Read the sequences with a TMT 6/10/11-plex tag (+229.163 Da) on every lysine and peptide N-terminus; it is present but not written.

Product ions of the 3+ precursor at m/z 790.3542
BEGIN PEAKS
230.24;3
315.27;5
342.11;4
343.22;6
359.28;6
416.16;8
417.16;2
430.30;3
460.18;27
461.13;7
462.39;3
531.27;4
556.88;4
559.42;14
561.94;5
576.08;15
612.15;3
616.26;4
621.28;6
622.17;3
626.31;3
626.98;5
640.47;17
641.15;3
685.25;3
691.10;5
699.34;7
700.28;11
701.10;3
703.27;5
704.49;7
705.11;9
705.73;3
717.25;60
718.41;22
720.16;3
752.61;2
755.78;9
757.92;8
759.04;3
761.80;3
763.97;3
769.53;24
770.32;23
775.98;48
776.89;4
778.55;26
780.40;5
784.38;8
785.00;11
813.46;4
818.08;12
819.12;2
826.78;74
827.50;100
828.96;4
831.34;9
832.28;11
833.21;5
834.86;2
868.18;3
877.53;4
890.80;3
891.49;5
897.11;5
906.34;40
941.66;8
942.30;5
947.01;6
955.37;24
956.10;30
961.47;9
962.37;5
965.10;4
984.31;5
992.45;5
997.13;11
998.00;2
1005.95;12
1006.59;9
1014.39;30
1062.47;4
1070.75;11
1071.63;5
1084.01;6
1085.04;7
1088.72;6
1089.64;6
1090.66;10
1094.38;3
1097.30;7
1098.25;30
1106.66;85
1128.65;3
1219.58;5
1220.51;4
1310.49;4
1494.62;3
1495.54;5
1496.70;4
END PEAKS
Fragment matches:
| m/z | ion |
|---|---|
| 315.27 | a1 |
| 342.11 | y3-NH3 |
| 343.22 | b1 |
| 416.16 | b6(2+) |
| 430.30 | b2 |
| 460.18 | y4 |
| 461.13 | y4+i |
| 531.27 | a3 |
| 559.42 | b3 |
| 576.08 | b9(2+) |
| 616.26 | b4 |
| 640.47 | b10(2+) |
| 699.34 | y6-H2O |
| 700.28 | y6-NH3 |
| 701.10 | y6-NH3+i |
| 703.27 | b5 |
| 705.11 | b11(2+) |
| 717.25 | y6 |
| 718.41 | y6+i |
| 769.53 | b12(2+) |
| 784.38 | prec-H2O(3+) |
| 813.46 | b6-H2O |
| 818.08 | b13-H2O(2+) |
| 826.78 | b13(2+) |
| 831.34 | b6 |
| 832.28 | y7 |
| 833.21 | y7+i |
| 877.53 | y15(2+) |
| 906.34 | y16(2+) |
| 955.37 | b15(2+) |
| 961.47 | y8 |
| 962.37 | y8+i |
| 997.13 | b16-H2O(2+) |
| 1005.95 | b16(2+) |
| 1014.39 | y18(2+) |
| 1098.25 | b18(2+) |
| 1219.58 | y10 |
| 1220.51 | y10+i |
Match: LSEGSQPAEEEEDQETPSR + a sodium ion in place of a proton (+21.982 Da) (site open) 90%
Protein: Apoptotic chromatin condensation inducer in the nucleus (ACIN1, Q9UKV3)
Position in protein: 239-257
Taxon: Homo sapiens
Neutral mass: 2368.041 Da

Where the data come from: The biological source of the sample is Homo sapiens. Conditions of this sample: material: nuclear lysate; extract: streptavidin enrichment of biotin-tagged chromatin proteins. Proteins were digested with trypsin. Acquisition details: instrument LTQ Orbitrap, fragmentation CID. Expect fragment mass errors of up to 0.5 m/z.